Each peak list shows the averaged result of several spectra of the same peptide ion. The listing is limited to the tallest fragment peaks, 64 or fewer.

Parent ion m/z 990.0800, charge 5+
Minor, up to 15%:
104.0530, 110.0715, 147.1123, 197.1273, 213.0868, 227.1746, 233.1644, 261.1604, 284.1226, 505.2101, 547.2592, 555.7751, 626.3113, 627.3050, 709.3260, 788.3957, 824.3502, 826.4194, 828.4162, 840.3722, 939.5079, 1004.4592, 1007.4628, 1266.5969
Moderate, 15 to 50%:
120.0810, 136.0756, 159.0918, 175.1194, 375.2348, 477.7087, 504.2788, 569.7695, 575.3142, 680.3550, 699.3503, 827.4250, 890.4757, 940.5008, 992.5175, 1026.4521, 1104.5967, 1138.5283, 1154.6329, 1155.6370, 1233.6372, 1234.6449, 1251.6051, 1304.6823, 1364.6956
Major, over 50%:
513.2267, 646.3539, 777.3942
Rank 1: DGVHTAGAMNALLLPSGNTFIADTYVNDEPDAEELAEITLMAAETVR (good)
PTMs: none
Theoretical neutral mass: 4945.3638 Da
Intensity explained: 68%
Protein: NADP-dependent malic enzyme (maeB, P76558)
Residues: 575-621
Taxon: Escherichia coli
Explained peaks: 104.05 [imm M]; 110.07 [imm H]; 120.08 [imm F]; 136.08 [imm Y]; 175.12 [y(1)]; 213.09 [int(PD)]; 227.17 [int(LL)]; 233.16 [int(FI-CO)]; 261.16 [int(FI)]; 284.12 [int(PDA)]; 375.23 [y(3)]; 477.71 [b(10) 2+]; 504.28 [y(4)]; 513.23 [b(11) 2+]; 569.77 [b(12) 2+]; 575.31 [y(5)]; 626.31 [b(13) 2+]; 646.35 [y(6)]; 709.33 [b(8)]; 777.39 [y(7)]; 840.37 [b(9)]; 890.48 [y(8)]; 1104.60 [y(10)]; 1138.53 [b(12)]; 1233.64 [y(11)]; 1234.64 [y(11) 13C]; 1251.61 [b(13)]; 1304.68 [y(12)]; 1364.70 [b(14)]

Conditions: The sample was sourced from Escherichia coli. How were the ions fragmented? By HCD.